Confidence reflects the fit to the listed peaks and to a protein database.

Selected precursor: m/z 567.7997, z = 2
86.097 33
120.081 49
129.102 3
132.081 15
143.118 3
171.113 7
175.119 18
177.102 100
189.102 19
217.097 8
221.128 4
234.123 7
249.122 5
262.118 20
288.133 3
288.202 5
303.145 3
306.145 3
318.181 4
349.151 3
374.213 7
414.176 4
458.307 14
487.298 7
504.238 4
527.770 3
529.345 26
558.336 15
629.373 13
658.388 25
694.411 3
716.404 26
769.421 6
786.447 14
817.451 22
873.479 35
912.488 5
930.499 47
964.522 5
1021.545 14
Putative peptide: (+57.02)-FGSQEAGLLR (confidence 80%)
Measured neutral mass: 1133.585 Da
Ions assigned: {"a1": 177.102, "imm(F)": 120.081, "y9": 930.499, "y8": 873.479, "imm(L/I)": 86.097, "y5": 529.345, "y6": 658.388, "b2": 262.118, "y1": 175.119, "y4": 458.307, "y7": 786.447, "a2": 234.123, "internal-GL": 171.113, "y7-NH3": 769.421, "y2": 288.202, "y9-H2O": 912.488, "internal-GL-CO": 143.118, "b3": 349.151}

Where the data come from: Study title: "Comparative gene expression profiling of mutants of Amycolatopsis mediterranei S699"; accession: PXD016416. The sample analysed here came from Amycolatopsis mediterranei S699. Sample details: material: cells. The protease used was trypsin. Mass spectrometer used: Q Exactive.